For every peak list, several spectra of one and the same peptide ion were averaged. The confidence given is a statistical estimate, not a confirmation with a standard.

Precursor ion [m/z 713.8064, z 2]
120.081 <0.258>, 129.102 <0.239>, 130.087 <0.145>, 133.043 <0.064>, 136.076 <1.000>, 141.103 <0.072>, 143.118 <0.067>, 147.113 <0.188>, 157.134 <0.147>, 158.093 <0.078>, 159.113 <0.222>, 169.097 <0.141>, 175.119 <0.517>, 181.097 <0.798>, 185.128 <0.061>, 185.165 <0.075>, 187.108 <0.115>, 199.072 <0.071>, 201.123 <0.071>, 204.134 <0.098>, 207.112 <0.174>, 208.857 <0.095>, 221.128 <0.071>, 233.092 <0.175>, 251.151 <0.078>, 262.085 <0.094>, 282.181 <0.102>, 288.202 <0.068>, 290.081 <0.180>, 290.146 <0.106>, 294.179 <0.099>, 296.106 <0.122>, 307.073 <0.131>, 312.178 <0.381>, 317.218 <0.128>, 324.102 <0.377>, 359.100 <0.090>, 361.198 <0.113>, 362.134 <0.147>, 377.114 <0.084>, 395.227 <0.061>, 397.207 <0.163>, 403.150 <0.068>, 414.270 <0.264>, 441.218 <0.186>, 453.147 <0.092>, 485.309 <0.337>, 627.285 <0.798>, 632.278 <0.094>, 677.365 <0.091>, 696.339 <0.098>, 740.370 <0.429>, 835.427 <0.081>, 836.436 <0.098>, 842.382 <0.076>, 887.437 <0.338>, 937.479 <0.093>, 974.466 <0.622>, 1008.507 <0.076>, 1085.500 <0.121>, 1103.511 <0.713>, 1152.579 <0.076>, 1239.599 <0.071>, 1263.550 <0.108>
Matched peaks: 136.076 -> Imm-Y, 627.285 -> y5, 1103.511 -> y9, 974.466 -> y8, 175.119 -> y1, 740.370 -> y6, 312.178 -> y2, 324.102 -> b2, 887.437 -> y7, 120.081 -> Imm-F, 441.218 -> y3, 290.081 -> C(+57.02)E internal, 296.106 -> a2, 1085.500 -> y9-H2O, 1263.550 -> y10, 632.278 -> y10++, 262.085 -> C(+57.02)E-CO internal, 453.147 -> b3, 359.100 -> C(+57.02)ES-H2O internal, 377.114 -> C(+57.02)ES internal, 158.093 -> y1-NH3, 133.043 -> Imm-C(cam)
Match: YC(+57.02)ESFLGEEHR - firm, 99%
Share of listed intensity explained: 54%
Protein's organism: Escherichia coli

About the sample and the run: The sample originates from Escherichia coli. Peptides were fragmented with HCD.